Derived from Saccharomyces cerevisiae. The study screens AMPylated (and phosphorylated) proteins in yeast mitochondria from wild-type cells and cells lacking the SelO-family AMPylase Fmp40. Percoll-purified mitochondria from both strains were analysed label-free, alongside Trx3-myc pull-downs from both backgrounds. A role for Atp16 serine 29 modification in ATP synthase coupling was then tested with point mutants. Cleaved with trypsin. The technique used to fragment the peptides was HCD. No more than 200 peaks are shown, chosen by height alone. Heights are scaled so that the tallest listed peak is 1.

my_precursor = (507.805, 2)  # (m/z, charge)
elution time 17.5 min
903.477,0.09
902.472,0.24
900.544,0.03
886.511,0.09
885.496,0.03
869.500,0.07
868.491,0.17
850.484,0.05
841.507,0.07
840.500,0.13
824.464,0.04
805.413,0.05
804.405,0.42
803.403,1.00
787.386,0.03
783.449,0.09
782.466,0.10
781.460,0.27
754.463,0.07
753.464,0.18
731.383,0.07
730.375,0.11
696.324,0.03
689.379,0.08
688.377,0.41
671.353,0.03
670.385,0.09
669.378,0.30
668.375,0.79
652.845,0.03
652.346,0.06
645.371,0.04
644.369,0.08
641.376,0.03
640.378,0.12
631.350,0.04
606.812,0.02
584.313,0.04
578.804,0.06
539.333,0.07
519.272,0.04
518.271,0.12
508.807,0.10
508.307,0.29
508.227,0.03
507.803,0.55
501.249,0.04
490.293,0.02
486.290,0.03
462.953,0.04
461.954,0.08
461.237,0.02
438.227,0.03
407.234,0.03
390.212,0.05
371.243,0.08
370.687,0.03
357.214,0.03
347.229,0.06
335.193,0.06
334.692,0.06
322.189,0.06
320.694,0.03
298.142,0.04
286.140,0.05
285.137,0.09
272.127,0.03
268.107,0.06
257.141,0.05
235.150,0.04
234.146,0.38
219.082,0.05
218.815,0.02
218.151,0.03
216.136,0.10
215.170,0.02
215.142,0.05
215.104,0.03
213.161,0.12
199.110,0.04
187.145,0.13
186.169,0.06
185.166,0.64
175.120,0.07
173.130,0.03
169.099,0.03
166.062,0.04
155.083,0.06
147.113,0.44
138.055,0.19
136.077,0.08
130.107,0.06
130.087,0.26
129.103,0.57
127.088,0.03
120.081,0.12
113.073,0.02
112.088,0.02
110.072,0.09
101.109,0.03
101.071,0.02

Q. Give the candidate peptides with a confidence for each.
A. TLRPAEISK, secure, 99%

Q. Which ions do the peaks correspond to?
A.
668.375,b6
129.103,y1-H2O
507.803,prec++
147.113,y1
234.146,y2
669.378,b6 iso1
508.307,prec++ iso1
781.460,b7
130.087,y1-NH3
753.464,a7
868.491,b8
187.145,a2
840.500,a8
640.378,a6
216.136,y2-H2O
782.466,b7 iso1
508.807,prec++ iso2
670.385,b6 iso2
644.369,y6
371.243,b3
841.507,a8 iso1
754.463,a7 iso1
869.500,b8 iso1
539.333,b5
334.692,b6++
347.229,y3
130.107,y1-H2O iso1
850.484,b8-H2O
215.142,b2
235.150,y2 iso1
298.142,int. PAE
645.371,y6 iso1
101.109,Imm-K
641.376,a6 iso1
112.088,Imm-R-NH3

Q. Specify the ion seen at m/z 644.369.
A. The m/z 644.369 peak is y6, meaning the last 6 residues (PAEISK), charge 1+.

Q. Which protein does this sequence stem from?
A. ARS-binding factor 2, mitochondrial (ABF2, Q02486), residues 67 to 75.

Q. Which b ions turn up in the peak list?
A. b2, b3, b5, b6, b7 and b8.

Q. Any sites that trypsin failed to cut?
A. None were missed.